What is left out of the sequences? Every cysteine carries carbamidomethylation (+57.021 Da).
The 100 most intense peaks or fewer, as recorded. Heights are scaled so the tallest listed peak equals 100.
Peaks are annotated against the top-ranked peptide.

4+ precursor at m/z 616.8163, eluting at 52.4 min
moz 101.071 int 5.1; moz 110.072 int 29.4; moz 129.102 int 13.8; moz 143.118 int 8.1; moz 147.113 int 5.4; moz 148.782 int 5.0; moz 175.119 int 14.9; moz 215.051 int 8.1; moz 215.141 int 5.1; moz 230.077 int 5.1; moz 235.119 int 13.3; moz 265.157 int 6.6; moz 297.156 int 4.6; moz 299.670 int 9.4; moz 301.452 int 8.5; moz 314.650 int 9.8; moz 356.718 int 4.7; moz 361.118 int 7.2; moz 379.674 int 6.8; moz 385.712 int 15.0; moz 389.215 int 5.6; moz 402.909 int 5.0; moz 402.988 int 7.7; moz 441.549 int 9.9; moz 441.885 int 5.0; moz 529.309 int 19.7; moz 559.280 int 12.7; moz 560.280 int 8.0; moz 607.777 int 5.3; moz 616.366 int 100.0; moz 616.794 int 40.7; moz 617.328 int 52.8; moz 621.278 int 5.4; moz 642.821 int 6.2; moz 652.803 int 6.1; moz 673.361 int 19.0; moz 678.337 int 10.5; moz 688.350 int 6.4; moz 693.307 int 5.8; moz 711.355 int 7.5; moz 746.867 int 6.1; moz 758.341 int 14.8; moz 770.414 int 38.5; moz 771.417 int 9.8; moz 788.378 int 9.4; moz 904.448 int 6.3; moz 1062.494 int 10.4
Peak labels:
m/z 175.119: y1 +R
m/z 529.309: y5
m/z 265.157: y5^2+
m/z 673.361: y7 +GS
m/z 770.414: y8 +P
m/z 385.712: y8^2+
m/z 235.119: b2 +HP
m/z 314.650: b6^2+
m/z 441.549: b13^3+
m/z 711.355: b14^2+ +V
m/z 746.867: b15^2+ +A
m/z 678.337: b21^3+
m/z 299.670: y6-18^2+
m/z 101.071: immonium Q
m/z 110.072: immonium H
m/z 441.885: b13^3+ isotope
m/z 771.417: y8 isotope
Peptide call: HPGAHQVSSLHGNVATTPGSPSLGR, 90%
Modified residues: none; Calculated monoisotopic mass: 2463.2367 Da; Error: -0.3 ppm; Share of listed intensity explained: 37%; Backbone bonds with an ion: 10 of 24; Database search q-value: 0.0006; Neutral mass: 2463.236 Da; Order not fixed by the main ion series: H1-P2, G3-Q6, V7-N13, G19-S20, S22-G24

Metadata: The sample analysed here came from Sus scrofa domesticus. The proteins were cleaved with trypsin. Spectra were acquired by HCD fragmentation; the instrument was Q Exactive HF.